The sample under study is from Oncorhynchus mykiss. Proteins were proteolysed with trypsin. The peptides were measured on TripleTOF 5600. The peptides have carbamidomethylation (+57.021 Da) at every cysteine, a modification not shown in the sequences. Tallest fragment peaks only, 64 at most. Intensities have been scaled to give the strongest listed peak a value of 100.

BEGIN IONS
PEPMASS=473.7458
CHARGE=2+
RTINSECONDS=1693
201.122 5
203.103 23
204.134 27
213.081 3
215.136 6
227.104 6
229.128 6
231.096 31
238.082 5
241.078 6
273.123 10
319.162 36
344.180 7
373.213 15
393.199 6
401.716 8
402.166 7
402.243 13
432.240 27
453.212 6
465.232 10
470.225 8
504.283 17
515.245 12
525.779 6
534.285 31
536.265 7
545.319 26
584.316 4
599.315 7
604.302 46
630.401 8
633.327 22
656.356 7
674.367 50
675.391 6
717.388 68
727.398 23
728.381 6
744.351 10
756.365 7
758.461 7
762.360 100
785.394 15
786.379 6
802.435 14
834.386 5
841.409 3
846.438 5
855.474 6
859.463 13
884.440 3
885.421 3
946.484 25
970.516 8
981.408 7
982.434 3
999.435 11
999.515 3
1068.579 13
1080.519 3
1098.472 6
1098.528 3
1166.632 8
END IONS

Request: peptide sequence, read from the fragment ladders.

The uncharged mass of the precursor at m/z 473.7458 (2+) is 945.477 Da.

y series | from C-terminus | start H2O + H+ (19.018):
y2 204.134: +185.116 = a gap that may be G + K (this step gives no order)
y3 319.162: +115.028 = D
y4 432.240: +113.078 = L/I
y5 545.319: +113.079 = L/I
y6 674.367: +129.048 = E
y7 802.435: +128.068 = Q
y8 859.463: +57.028 = G
From the end of the y ladder to the whole peptide (MH+): 87.02 = S

The b ladder begins at 1.007 (a proton) and is read from the N-terminus:
b? 273.123: +272.116 = a stretch that the mass alone does not identify
b? 402.166: +129.043 = E
b? 515.245: +113.079 = L/I

Result: SGQELLD[185.116], incomplete where a mass is shown. Each L may be isoleucine.

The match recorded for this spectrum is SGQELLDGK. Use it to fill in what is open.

GK weighs 185.116, for the gap of 185.116.
Calculated mass 945.477 Da; observed 945.477 Da.

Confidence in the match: 99%
Annotation: y2 (204.134); b3 (273.123); y3 (319.162); y7-NH3 2+ (393.199); y7 2+ (401.716); b4 (402.166); y4 (432.240); parent-NH3 2+ (465.232); b5 (515.245); y5 (545.319); y6-H2O (656.356); y6 (674.367); y7-NH3 (785.394); y7 (802.435); y8 (859.463); parent (946.484)